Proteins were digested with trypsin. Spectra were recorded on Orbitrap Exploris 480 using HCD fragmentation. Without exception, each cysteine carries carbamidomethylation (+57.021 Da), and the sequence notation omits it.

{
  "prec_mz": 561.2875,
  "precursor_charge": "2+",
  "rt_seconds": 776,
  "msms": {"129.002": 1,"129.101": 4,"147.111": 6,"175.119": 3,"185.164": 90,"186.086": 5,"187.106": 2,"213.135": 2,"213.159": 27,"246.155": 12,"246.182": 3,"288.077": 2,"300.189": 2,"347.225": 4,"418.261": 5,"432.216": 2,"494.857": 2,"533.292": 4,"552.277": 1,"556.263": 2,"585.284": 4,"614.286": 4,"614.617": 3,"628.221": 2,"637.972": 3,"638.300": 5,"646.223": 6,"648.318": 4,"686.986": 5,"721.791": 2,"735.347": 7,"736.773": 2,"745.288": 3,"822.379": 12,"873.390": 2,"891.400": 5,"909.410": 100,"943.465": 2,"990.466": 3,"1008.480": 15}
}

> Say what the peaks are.
129.10 y1-18
147.11 y1
185.16 a2
187.11 int. VS
213.16 b2
246.18 y2
300.19 b3
347.23 y3
418.26 y4
533.29 y5
552.28 p-18^2+
648.32 y6
735.35 y7
822.38 y8
891.40 y9-18
909.41 y9
990.47 y10-18
1008.48 y10

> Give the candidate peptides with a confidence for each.
IVSSSDDATVK (very strong)

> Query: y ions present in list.
y1, y2, y3, y4, y5, y6, y7, y8, y9 and y10.